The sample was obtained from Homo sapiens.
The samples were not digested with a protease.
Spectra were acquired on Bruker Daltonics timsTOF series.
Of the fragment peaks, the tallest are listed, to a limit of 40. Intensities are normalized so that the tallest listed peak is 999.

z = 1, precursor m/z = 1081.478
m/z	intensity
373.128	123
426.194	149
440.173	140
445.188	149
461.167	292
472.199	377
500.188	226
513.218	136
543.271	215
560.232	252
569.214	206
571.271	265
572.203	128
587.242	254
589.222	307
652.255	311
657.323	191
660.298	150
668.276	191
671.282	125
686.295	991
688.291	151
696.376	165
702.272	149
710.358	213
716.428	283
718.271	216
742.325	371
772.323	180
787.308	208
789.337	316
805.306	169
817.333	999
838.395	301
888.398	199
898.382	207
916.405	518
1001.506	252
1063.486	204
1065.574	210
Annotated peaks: 472.199 is b4, 571.271 is b5, 686.295 is b6, 817.333 is b7, 916.405 is b8, 668.276 is b6-H2O, 898.382 is b8-H2O, 543.271 is a5, 789.337 is a7, 888.398 is a8, 1063.486 is parent-H2O, 373.128 is internal EQD, 461.167 is internal DVDM
Sequence: VEQDVDMVF
How sure: 99%
Other possibilities: none
Modified residues: none | Theoretical neutral mass: 1080.4798 Da | Share of listed intensity explained: 47% | Bond coverage: 5 of 8 | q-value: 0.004 | Protein match: Pyruvate kinase PKM (PKM, P14618) | Residues: 233-241 | Protein's organism: Homo sapiens | Residues whose order the peaks leave open: V1-D4